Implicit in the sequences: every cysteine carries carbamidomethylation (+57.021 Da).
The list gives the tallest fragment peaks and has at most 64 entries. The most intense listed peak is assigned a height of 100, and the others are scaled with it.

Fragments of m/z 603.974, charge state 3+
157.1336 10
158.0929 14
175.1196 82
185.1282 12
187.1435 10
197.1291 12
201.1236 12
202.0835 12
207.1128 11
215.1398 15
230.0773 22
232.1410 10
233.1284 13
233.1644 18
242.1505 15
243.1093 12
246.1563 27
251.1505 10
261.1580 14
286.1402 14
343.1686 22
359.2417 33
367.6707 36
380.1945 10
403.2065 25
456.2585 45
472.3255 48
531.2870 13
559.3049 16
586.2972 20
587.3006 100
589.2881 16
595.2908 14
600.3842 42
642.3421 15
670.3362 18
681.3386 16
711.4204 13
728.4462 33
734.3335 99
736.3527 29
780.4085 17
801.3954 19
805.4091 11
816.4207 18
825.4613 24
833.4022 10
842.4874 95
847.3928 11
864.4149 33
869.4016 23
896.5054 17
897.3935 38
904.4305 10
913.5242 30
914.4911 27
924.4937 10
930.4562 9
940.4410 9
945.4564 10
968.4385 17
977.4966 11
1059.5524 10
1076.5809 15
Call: RGEIMM(ox)YANQQLLAR
P(correct): 0.98
Mods: oxidation on M6
Calculated mass: 1808.9026 Da
Intensity explained: 64%
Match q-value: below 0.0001
Neutral mass: 1808.900 Da
Fragment assignments:
157.1336 10 int(LA-CO)
158.0929 14 y1-NH3
175.1196 82 y1
185.1282 12 int(LA)
187.1435 10 unassigned
197.1291 12 unassigned
201.1236 12 unassigned
202.0835 12 unassigned
207.1128 11 unassigned
215.1398 15 unassigned
230.0773 22 unassigned
232.1410 10 unassigned
233.1284 13 unassigned
233.1644 18 unassigned
242.1505 15 int(QL)
243.1093 12 int(NQ)
246.1563 27 y2
251.1505 10 unassigned
261.1580 14 unassigned
286.1402 14 unassigned
343.1686 22 unassigned
359.2417 33 y3
367.6707 36 b6^2
380.1945 10 unassigned
403.2065 25 unassigned
456.2585 45 b4
472.3255 48 y4
531.2870 13 unassigned
559.3049 16 a5
586.2972 20 unassigned
587.3006 100 b5
589.2881 16 unassigned
595.2908 14 unassigned
600.3842 42 y5
642.3421 15 unassigned
670.3362 18 b6-CH4SO
681.3386 16 unassigned
711.4204 13 y6-NH3
728.4462 33 y6
734.3335 99 b6
736.3527 29 unassigned
780.4085 17 unassigned
801.3954 19 unassigned
805.4091 11 unassigned
816.4207 18 unassigned
825.4613 24 y7-NH3
833.4022 10 b7-CH4SO
842.4874 95 y7
847.3928 11 unassigned
864.4149 33 unassigned
869.4016 23 a7
896.5054 17 y8-NH3
897.3935 38 b7
904.4305 10 unassigned
913.5242 30 y8
914.4911 27 unassigned
924.4937 10 unassigned
930.4562 9 unassigned
940.4410 9 a8
945.4564 10 unassigned
968.4385 17 b8
977.4966 11 unassigned
1059.5524 10 y9-NH3
1076.5809 15 y9
Likely co-fragmented peptide: HLEPFGVM(ox)GDLATTM(ox)R (3+, m/z 602.95): b2 at 251.1505, b3 at 380.1945, y5 at 595.2908, b6 at 681.3386, b7 at 780.4085

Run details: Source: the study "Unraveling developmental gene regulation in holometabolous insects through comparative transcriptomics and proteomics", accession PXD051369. Species sampled: Bombyx mori. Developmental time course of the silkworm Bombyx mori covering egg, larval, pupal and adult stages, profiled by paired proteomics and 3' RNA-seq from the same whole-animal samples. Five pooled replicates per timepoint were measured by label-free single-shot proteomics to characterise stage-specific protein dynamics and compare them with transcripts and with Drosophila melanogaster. Digested with trypsin. For these measurements the instrument was Orbitrap Exploris 480 and fragmentation was done by HCD.